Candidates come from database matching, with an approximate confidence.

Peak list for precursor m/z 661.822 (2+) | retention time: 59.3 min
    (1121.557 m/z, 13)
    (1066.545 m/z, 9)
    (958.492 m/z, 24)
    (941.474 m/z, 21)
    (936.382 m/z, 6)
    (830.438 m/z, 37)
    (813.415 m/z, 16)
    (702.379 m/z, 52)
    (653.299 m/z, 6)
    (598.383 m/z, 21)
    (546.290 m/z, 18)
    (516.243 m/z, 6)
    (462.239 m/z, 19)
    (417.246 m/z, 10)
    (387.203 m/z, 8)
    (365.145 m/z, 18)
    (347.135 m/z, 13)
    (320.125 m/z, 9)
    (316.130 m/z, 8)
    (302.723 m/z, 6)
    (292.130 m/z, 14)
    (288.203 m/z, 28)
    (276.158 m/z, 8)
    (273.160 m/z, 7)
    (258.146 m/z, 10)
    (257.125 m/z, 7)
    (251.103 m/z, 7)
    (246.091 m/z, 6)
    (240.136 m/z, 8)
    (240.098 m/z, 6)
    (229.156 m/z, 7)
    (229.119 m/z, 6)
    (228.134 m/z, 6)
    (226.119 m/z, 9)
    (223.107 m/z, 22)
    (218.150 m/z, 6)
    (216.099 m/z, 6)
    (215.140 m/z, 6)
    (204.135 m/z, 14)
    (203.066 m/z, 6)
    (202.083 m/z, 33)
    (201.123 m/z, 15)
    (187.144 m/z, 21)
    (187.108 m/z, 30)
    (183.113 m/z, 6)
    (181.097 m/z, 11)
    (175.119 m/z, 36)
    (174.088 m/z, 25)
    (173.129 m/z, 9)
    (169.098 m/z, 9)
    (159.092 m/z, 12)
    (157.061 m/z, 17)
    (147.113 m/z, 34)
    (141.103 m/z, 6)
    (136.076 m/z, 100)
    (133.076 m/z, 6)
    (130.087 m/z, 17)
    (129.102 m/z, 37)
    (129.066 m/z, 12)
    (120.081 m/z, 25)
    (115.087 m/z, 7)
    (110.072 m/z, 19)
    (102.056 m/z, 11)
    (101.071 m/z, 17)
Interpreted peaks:
y1+ 175.119
y2+ 288.203
y3+ 417.246
y4+ 546.290
y6+ 702.379
y7+ 830.438
y8+ 958.492
y9+ 1121.557
b2+ 202.083
b3+ 365.145
y7-NH3+ 813.415
y8-NH3+ 941.474
b3-H2O+ 347.135
a2+ 174.088
precursor-NH3++ 653.299
internal VE-CO 201.123
internal SY-CO 223.107
internal VE 229.119
internal SY 251.103
internal QQ 257.125
internal YQ 292.130
imm Q 101.071
imm E 102.056
imm Y 136.076
Call: NSYQQGVEELR (prob. 0.99)
Calculated mass: 1321.6262 Da | Share of listed intensity explained: 54% | Bond coverage: 8 of 10 | Measured neutral mass: 1321.629 Da | Order taken from the database: N1-S2, G6-V7

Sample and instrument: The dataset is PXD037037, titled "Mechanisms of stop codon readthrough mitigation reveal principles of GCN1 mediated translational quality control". The study covers Caenorhabditis elegans and Homo sapiens. Digestion: trypsin. Spectra from Q Exactive HF, fragmentation method HCD.